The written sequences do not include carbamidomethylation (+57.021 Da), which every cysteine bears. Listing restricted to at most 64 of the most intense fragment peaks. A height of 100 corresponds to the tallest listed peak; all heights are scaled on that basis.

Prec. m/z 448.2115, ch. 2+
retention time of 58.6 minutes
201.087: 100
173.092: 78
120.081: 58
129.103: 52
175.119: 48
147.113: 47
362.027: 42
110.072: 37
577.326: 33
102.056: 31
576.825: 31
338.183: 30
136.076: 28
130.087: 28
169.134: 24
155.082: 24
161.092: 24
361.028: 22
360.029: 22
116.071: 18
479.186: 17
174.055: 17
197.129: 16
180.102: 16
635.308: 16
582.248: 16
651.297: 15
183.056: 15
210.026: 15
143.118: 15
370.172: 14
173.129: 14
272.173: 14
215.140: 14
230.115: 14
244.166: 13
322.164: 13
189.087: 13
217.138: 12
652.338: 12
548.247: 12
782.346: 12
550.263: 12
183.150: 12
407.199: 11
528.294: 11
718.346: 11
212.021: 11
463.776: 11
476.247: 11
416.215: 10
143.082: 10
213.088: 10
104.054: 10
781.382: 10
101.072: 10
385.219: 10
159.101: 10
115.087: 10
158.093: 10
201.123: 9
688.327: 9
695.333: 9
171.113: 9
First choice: AELEDYR (confidence 0.60); or EAEEVYR (confidence 0.05)
Measured neutral mass: 894.408 Da
Annotation for the leading candidate: 175.119 -> y1 +R, 338.183 -> y2 +Y, 582.248 -> y4 +ED, 695.333 -> y5 +L, 201.087 -> b2 +AE, 158.093 -> y1-NH3, 173.092 -> a2, 102.056 -> imm. E, 136.076 -> imm. Y

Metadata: Species: Homo sapiens. Left ventricular myocardial biopsies from patients with aortic valve stenosis, mitral valve regurgitation and healthy donor hearts were profiled by label-free proteomics to find disease- and sex-specific protein changes. Individual samples were measured on an Orbitrap Fusion, and a pooled reference peptide mix from all groups was measured on a Q Exactive HF-X. Recorded for this sample: run type: pooled QC; method: Q Exactive HF-X, label-free data-dependent acquisition, unfractionated. Proteolytic enzyme: trypsin. Fragmented by HCD.